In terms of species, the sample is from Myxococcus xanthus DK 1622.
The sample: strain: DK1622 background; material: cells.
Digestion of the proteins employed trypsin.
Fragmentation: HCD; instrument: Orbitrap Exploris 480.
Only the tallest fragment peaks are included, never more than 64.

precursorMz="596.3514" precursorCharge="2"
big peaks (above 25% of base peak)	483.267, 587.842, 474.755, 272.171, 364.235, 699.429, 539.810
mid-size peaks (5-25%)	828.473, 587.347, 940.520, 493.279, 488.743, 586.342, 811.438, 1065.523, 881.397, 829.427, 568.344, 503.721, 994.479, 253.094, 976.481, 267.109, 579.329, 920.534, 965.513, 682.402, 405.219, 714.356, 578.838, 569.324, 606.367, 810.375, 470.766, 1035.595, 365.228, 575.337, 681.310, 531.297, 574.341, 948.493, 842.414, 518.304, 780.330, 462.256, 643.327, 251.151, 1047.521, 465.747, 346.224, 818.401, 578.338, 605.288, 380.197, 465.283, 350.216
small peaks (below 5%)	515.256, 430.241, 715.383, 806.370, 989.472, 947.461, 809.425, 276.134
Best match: LLHELGTRPR
Match probability: 99%
Runners-up: n/a
Cleavages seen: 6 of 9
Species: Myxococcus xanthus
Observed mass: 1190.688 Da
Explained peaks:
| m/z | ion |
|---|---|
| 483.267 | y8²⁺ |
| 587.842 | p-NH3²⁺ |
| 474.755 | y8-NH3²⁺ |
| 272.171 | y2 |
| 364.235 | b3 |
| 699.429 | y6 |
| 539.810 | y9²⁺ |
| 828.473 | y7 |
| 587.347 | p-H2O²⁺ |
| 493.279 | b4 |
| 586.342 | y5 |
| 811.438 | y7-NH3 |
| 267.109 | int. HE |
| 920.534 | b8 |
| 682.402 | y6-NH3 |
| 569.324 | y5-NH3 |
| 606.367 | b5 |
| 531.297 | y9-NH3²⁺ |
| 948.493 | y8-NH3 |
| 251.151 | int. LH |
| 346.224 | b3-H2O |
| 465.283 | a4 |
| 350.216 | y6²⁺ |
Another precursor seems to contribute: KALAESGGDFAK/2 at m/z 597.31, with y9 881.397, b10 976.481, y10 994.479, y11 1065.523